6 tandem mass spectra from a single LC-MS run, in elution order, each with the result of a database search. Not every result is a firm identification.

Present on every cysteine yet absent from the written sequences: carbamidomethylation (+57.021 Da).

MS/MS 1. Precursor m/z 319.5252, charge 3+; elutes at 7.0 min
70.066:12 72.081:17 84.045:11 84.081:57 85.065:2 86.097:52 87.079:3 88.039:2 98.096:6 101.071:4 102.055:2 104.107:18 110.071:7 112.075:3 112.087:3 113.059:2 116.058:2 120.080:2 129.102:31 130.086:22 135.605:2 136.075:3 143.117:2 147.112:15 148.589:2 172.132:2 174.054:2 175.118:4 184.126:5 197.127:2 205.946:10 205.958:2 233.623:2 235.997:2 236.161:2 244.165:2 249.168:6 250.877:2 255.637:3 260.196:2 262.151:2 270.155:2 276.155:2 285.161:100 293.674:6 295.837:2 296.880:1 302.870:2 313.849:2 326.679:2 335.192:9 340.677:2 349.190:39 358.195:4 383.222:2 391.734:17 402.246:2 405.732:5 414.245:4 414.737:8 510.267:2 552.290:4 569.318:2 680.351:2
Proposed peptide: [Acetyl]-RRVDQLK
Assignment confidence: 0.65
Runners-up: none
Peak identities:
m/z 72.081: immonium V
m/z 84.045: immonium Q-NH3
m/z 84.081: immonium K-NH3
m/z 86.097: immonium L/I
m/z 88.039: immonium D
m/z 101.071: immonium Q
m/z 112.087: immonium R-NH3
m/z 129.102: y1-H2O
m/z 130.086: y1-NH3
m/z 147.112: y1
m/z 260.196: y2
m/z 276.155: b4-H2O++
m/z 285.161: b4++
m/z 313.849: p-NH3+++
m/z 340.677: b5-NH3++
m/z 349.190: b5++
m/z 405.732: b6++
m/z 552.290: b4-NH3
m/z 569.318: b4
m/z 680.351: b5-NH3

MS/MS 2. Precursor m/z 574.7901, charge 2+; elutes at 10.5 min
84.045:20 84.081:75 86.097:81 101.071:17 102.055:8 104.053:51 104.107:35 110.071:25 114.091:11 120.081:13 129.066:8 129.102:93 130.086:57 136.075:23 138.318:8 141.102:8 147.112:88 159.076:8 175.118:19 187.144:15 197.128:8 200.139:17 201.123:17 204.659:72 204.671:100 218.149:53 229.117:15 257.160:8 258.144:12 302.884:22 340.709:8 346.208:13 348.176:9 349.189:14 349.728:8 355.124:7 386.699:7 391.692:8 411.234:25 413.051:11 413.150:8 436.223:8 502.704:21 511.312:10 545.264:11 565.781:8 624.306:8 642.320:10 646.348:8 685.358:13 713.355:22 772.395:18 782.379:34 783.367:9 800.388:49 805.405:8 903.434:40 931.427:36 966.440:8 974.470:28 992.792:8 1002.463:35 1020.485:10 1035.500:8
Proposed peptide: [Delta:H(2)C(2)]-RLDSGSASMAK
Assignment confidence: 0.75
Runners-up: none
Peak identities:
m/z 84.081: immonium K-NH3
m/z 86.097: immonium L/I
m/z 104.053: immonium M
m/z 129.102: y1-H2O
m/z 130.086: y1-NH3
m/z 147.112: y1
m/z 159.076: internal SA
m/z 200.139: y2-H2O
m/z 201.123: y2-NH3
m/z 218.149: y2
m/z 229.117: internal LD
m/z 348.176: b7-H2O++
m/z 349.189: y3
m/z 391.692: b8-H2O++
m/z 411.234: b3
m/z 436.223: y4
m/z 565.781: p-H2O++
m/z 624.306: b6-H2O
m/z 642.320: b6
m/z 685.358: a7
m/z 713.355: b7
m/z 772.395: a8
m/z 782.379: b8-H2O
m/z 783.367: b8-NH3
m/z 800.388: b8
m/z 903.434: a9
m/z 931.427: b9
m/z 974.470: a10
m/z 1002.463: b10

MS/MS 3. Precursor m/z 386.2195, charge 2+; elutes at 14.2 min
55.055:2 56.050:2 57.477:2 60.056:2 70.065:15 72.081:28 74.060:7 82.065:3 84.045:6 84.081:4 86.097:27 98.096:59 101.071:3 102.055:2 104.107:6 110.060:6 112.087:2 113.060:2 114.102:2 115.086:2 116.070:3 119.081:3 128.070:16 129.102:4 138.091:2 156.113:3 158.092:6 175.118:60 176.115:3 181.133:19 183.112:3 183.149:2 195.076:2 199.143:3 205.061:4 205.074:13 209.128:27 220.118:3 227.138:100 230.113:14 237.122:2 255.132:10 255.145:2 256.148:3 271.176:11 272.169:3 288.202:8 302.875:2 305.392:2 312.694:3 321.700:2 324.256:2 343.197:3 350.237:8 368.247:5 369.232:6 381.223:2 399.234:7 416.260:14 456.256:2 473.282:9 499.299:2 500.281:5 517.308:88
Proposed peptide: [Delta:H(2)C(2)]-EVTGALR
Assignment confidence: 0.70
Runners-up: none
Peak identities:
m/z 72.081: immonium V
m/z 74.060: immonium T
m/z 84.045: immonium E-H2O
m/z 86.097: immonium L/I
m/z 102.055: immonium E
m/z 112.087: immonium R-NH3
m/z 128.070: a1
m/z 158.092: y1-NH3
m/z 175.118: y1
m/z 227.138: a2
m/z 230.113: internal TGA
m/z 237.122: b2-H2O
m/z 255.132: b2
m/z 271.176: y2-NH3
m/z 288.202: y2
m/z 343.197: internal TGAL
m/z 399.234: y4-NH3
m/z 416.260: y4
m/z 499.299: y5-H2O
m/z 500.281: y5-NH3
m/z 517.308: y5

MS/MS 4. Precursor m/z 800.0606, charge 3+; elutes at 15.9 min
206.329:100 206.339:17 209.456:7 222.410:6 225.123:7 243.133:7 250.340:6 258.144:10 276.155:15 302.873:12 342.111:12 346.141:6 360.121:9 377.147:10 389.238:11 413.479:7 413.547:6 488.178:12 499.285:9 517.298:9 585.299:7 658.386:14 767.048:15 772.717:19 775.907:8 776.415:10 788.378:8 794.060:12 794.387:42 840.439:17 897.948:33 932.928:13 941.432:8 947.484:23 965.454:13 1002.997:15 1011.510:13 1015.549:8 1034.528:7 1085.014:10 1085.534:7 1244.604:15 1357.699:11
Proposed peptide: QTM[Oxidation]QVDEHARPQTTLEQLQ[Deamidated]K
Assignment confidence: 0.90
Runners-up: none
Bonds covered: 9 of 19
Peak identities:
m/z 225.123: internal LE-H2O
m/z 243.133: internal LE
m/z 258.144: y2-H2O
m/z 276.155: y2
m/z 360.121: b3-NH3
m/z 377.147: b3
m/z 389.238: y3
m/z 488.178: b4-NH3
m/z 499.285: y4-H2O
m/z 517.298: y4
m/z 585.299: y10-NH3++
m/z 775.907: y13++
m/z 776.415: y13++ 13C
m/z 794.060: p-H2O+++
m/z 794.387: p-NH3+++
m/z 840.439: y14++
m/z 897.948: y15++
m/z 932.928: b16-NH3++
m/z 941.432: b16++
m/z 947.484: y16++
m/z 1002.997: y17-NH3++
m/z 1011.510: y17++
m/z 1085.014: y18++

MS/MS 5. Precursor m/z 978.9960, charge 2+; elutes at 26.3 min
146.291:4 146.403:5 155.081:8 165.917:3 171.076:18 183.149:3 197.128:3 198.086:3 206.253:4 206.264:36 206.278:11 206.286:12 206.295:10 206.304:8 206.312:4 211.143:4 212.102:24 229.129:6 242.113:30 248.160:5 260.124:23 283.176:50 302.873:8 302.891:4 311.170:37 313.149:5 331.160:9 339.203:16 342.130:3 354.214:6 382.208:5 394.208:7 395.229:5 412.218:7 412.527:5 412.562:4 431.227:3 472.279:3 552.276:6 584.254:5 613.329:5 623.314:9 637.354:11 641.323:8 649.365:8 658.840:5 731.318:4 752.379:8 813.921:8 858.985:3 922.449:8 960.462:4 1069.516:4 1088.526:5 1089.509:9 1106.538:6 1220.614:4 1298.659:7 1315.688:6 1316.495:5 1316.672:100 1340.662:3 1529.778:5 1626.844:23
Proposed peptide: TSAAPGGVPLQPQ[Deamidated]DLEFTK
Assignment confidence: 0.85
Runners-up: TSAAPGGVPLQ[Deamidated]PQDLEFTK (0.15)
The peaks do not settle the modification site.
Bonds covered: 9 of 18
Peak identities (best match):
m/z 155.081: internal PG
m/z 171.076: b2-H2O
m/z 183.149: internal PL-CO
m/z 197.128: internal VP
m/z 211.143: internal PL
m/z 212.102: internal PGG
m/z 242.113: b3-H2O
m/z 248.160: y2
m/z 260.124: b3
m/z 311.170: internal PGGV
m/z 313.149: b4-H2O
m/z 331.160: b4
m/z 339.203: internal PLQ
m/z 342.130: internal PQ[Deamidated]D
m/z 395.229: y3
m/z 584.254: internal PQ[Deamidated]DLE
m/z 613.329: a8
m/z 623.314: b8-H2O
m/z 637.354: y5
m/z 641.323: b8
m/z 658.840: y11++
m/z 731.318: internal PQ[Deamidated]DLEF
m/z 752.379: y6
m/z 813.921: y15++
m/z 960.462: y8-H2O
m/z 1088.526: y9-H2O
m/z 1089.509: y9-NH3
m/z 1106.538: y9
m/z 1298.659: y11-H2O
m/z 1316.672: y11
m/z 1529.778: y14
m/z 1626.844: y15

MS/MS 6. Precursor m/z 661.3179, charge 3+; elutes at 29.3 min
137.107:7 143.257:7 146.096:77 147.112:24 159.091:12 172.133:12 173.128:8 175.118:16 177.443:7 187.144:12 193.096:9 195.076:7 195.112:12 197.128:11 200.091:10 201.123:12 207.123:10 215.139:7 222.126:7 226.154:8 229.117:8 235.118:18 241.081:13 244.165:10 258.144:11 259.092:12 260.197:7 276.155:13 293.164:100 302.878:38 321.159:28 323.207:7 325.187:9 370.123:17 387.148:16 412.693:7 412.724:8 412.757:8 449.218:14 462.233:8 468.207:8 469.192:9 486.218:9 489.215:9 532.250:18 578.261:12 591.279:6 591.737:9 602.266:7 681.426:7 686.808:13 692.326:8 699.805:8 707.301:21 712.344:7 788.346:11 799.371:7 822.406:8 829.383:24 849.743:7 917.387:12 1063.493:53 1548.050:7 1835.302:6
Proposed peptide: [Delta:H(2)C(2)]-FFQEEVIPHHTEWEK
Assignment confidence: 0.90
Runners-up: none
Bonds covered: 11 of 14
Peak identities:
m/z 146.096: a1
m/z 147.112: y1
m/z 159.091: immonium W
m/z 201.123: internal EV-CO
m/z 207.123: internal PH-CO
m/z 229.117: internal EV
m/z 235.118: internal PH
m/z 241.081: internal EE-H2O
m/z 258.144: y2-H2O
m/z 259.092: internal EE
m/z 276.155: y2
m/z 293.164: a2
m/z 321.159: b2
m/z 387.148: internal QEE
m/z 449.218: b3
m/z 462.233: y3
m/z 486.218: internal QEEV
m/z 532.250: y8++
m/z 578.261: b4
m/z 591.279: y4
m/z 602.266: internal PHHTE
m/z 692.326: y5
m/z 707.301: b5
m/z 788.346: internal PHHTEW
m/z 829.383: y6
m/z 1063.493: y8

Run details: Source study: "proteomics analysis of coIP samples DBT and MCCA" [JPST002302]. The sample was sourced from Mus musculus. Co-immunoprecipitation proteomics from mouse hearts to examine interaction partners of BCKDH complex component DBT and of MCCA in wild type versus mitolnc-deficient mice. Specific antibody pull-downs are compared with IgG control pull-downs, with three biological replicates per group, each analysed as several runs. Sample conditions: treatment: anti-MCCA antibody pull-down. Peptides were produced with trypsin as the protease. Data were collected with HCD fragmentation on Q Exactive.